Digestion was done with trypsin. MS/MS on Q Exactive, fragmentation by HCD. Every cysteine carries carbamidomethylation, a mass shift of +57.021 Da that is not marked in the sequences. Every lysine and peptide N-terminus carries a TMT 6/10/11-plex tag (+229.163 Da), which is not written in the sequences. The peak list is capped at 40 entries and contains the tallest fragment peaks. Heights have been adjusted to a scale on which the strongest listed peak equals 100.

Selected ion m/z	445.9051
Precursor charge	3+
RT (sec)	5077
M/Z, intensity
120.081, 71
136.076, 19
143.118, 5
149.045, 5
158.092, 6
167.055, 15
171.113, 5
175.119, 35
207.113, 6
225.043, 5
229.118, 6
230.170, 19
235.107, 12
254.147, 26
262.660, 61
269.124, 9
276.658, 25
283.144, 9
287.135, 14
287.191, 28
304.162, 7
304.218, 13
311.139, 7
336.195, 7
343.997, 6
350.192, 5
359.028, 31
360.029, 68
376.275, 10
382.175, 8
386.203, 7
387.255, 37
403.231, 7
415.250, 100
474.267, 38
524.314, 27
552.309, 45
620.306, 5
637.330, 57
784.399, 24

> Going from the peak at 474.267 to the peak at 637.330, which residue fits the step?
The gap is 163.063, which matches tyrosine (Y), residue mass 163.063.

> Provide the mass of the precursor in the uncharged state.
It is 1334.693 Da, since (m/z − 1.00728) × 3 gives that value.

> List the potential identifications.
- GQHFYAVER: 0.99

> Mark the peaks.
y1 175.119, y2 304.162, y3 403.231, y4 474.267, y5 637.330, y6 784.399, b1 287.191, b2 415.250, b3 552.309, b3(2+) 276.658, b4(2+) 350.192, y1-17 158.092, y2-17 287.135, y3-17 386.203, y5-17 620.306, a2 387.255, a3 524.314, internal-AV-28 143.118, internal-AV 171.113, internal-YA-28 207.113, internal-VE 229.118, internal-YA 235.107, internal-FY-28 283.144, internal-FY 311.139, internal-FYA 382.175, imm. F 120.081, imm. Y 136.076, cleaved tag 230.170